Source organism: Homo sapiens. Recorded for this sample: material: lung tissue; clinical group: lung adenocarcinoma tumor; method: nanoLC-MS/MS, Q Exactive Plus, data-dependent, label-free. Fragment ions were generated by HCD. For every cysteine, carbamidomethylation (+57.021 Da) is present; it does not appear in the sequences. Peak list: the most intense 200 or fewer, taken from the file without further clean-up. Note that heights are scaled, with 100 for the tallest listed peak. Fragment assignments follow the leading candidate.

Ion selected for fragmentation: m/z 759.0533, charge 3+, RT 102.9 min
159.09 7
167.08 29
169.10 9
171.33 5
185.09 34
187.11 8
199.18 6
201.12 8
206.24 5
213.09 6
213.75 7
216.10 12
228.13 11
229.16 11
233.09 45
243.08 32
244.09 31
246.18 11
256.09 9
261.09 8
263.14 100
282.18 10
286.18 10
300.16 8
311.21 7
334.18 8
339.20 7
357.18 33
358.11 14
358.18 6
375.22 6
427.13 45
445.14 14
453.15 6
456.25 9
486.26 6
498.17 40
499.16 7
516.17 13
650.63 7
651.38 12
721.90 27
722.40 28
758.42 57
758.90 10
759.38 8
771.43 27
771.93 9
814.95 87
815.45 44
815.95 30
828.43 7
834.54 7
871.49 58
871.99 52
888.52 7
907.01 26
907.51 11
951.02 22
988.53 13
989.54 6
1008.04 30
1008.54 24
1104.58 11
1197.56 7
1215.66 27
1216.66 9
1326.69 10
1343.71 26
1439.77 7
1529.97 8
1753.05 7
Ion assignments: 169.10 int(SV-H2O); 187.11 int(SV); 201.12 int(LS); 228.13 int(VQ); 229.16 y2-NH3; 233.09 a2; 243.08 b2-H2O; 246.18 y2; 261.09 b2; 286.18 int(SVV); 357.18 int(NLE); 358.11 b3-H2O; 358.18 int(NLE) isotope; 375.22 y3; 445.14 b4-H2O; 516.17 b5-H2O; 721.90 y12++; 722.40 y12++ isotope; 771.43 y13++; 771.93 y13++ isotope; 814.95 y14++; 815.45 y14++ isotope; 815.95 y14++ 2nd isotope; 871.49 y15++; 871.99 y15++ isotope; 907.01 y16++; 907.51 y16++ isotope; 988.53 y8; 989.54 y8 isotope; 1008.04 y18++; 1008.54 y18++ isotope; 1215.66 y10; 1216.66 y10 isotope; 1326.69 y11-NH3; 1343.71 y11
Peptide call: EMDSALSVVQNLEKDLQEVK [very strong, 99%]
Modified residues: none | Theoretical neutral mass: 2274.1413 Da | Mass error: -1.4 ppm | Backbone bonds with an ion: 11 of 19 | Protein match: Talin-1 (TLN1, Q9Y490) | Taxon: Homo sapiens | Neutral mass: 2274.138 Da | Residues whose order the peaks leave open: E1-M2, D3-S4, N11-L12, E13-Q17, V19-K20